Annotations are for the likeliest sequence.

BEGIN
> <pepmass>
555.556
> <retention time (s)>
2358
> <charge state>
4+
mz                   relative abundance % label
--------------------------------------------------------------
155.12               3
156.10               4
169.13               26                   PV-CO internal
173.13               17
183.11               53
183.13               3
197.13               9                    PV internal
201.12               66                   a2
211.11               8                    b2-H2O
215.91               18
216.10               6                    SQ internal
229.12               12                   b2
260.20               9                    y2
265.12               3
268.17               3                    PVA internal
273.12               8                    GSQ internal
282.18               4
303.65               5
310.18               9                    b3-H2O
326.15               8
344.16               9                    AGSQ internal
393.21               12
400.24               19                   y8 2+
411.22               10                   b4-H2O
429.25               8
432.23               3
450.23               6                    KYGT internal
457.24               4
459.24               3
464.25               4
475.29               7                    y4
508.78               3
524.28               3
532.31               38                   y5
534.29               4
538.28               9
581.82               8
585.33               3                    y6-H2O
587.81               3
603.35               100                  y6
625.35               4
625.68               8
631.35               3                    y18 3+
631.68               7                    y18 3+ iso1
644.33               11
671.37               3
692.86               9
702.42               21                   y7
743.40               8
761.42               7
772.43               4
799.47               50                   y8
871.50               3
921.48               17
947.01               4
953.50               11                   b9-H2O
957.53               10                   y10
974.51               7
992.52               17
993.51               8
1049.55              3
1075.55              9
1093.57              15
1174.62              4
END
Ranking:
* EVVTATRVDKYGTPVAGSQIK - 90%
Chemical formula: C97H163N27O32 | Explained intensity: 58% | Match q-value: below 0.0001 | Protein match: Glucosyltransferase-SI (gtfC, P13470)

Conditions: Species: Streptococcus mutans serotype C. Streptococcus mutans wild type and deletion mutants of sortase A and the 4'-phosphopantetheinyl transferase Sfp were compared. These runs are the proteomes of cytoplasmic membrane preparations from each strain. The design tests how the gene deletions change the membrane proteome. Experimental condition: material: cytoplasmic membrane; medium: Terleckyj defined medium; genotype: srtA deletion. Enzymatic digestion was performed using trypsin. The instrument used was Q Exactive HF.